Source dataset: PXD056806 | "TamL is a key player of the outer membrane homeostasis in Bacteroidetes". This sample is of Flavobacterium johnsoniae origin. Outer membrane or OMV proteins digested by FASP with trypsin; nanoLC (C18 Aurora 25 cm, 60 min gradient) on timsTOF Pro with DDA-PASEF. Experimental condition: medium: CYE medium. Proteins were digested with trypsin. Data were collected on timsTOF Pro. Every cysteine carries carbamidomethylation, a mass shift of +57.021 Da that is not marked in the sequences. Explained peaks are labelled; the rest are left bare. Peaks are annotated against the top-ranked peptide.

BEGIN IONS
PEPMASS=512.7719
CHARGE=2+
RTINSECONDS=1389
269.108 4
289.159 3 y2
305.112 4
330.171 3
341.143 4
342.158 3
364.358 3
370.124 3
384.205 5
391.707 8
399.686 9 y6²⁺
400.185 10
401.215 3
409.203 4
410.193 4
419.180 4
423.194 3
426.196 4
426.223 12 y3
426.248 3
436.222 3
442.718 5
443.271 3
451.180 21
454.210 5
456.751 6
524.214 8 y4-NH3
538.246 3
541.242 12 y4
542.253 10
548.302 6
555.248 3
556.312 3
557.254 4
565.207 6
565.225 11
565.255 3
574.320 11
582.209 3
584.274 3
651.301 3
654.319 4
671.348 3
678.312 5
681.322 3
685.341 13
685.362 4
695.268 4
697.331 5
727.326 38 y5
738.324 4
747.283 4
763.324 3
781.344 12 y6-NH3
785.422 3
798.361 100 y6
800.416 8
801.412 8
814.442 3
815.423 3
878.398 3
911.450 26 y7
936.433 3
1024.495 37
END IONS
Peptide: IIAWDHNR
Certainty: 99%
Close rivals: none close
Mods: none | Calculated monoisotopic mass: 1023.5250 Da | Intensity explained: 42% | Backbone bonds with an ion: 6 of 7 | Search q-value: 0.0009 | Stretches of unproven order: N7-R8